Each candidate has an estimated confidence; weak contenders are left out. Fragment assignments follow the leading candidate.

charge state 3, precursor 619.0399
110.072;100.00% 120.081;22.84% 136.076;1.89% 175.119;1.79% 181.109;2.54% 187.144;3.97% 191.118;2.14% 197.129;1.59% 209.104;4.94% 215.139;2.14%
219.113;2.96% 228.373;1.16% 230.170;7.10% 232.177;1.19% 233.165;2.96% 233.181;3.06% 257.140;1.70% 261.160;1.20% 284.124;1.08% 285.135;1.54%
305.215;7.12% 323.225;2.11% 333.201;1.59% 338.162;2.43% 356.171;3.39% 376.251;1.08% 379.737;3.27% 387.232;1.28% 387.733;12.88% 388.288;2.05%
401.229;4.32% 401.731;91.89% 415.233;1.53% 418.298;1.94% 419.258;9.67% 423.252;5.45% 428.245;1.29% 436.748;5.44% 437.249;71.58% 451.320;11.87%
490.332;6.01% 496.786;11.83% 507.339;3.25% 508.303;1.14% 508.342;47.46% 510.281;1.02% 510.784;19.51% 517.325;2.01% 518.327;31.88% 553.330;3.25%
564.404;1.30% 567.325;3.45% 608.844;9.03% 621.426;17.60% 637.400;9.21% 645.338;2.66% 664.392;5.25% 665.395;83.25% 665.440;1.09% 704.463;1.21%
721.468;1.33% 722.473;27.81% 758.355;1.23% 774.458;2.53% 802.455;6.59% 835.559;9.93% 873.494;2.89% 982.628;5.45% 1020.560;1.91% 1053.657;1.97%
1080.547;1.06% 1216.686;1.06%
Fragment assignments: 451.320: y1, 508.342: y2, 621.426: y3, 722.473: y4, 835.559: y5, 982.628: y6, 1053.657: y7, 419.258: b1, 518.327: b2, 665.395: b3, 802.455: b4, 401.731: b4 2+, 873.494: b5, 437.249: b5 2+, 1020.560: b6, 510.784: b6 2+, 567.325: b7 2+, 704.463: y4-H2O, 428.245: b5-H2O 2+, 1216.686: b8-H2O, 608.844: b8-H2O 2+, 490.332: a2, 637.400: a3, 774.458: a4, 181.109: int(HA-CO), 187.144: int(IT-CO), 191.118: int(AF-CO), 197.129: int(IT-H2O), 209.104: int(HA), 215.139: int(IT), 219.113: int(AF), 233.165: int(FI-CO), 257.140: int(FH-CO), 261.160: int(FI), 285.135: int(FH), 356.171: int(FHA), 110.072: imm H, 120.081: imm F, 305.215: whole tag
Suggested sequence: (+304.21)-NVFHAFITIGK(+304.21) [confident, 99%]
PTMs: a TMTpro tag on the N-terminus and a TMTpro tag on K11; Monoisotopic mass: 1854.1013 Da; Mass error: -1.8 ppm; Intensity explained: 87%; Bonds covered: 10 of 10; Protein's organism: Homo sapiens; Precursor neutral mass: 1854.098 Da; Order not shown by the fragments: none

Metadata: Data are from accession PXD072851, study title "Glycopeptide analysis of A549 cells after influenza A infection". Sample conditions: organism: Homo sapiens; influenza A virus; strain: A549; material: cells; fraction: F13. Enzyme: trypsin. Fragmentation was carried out by HCD.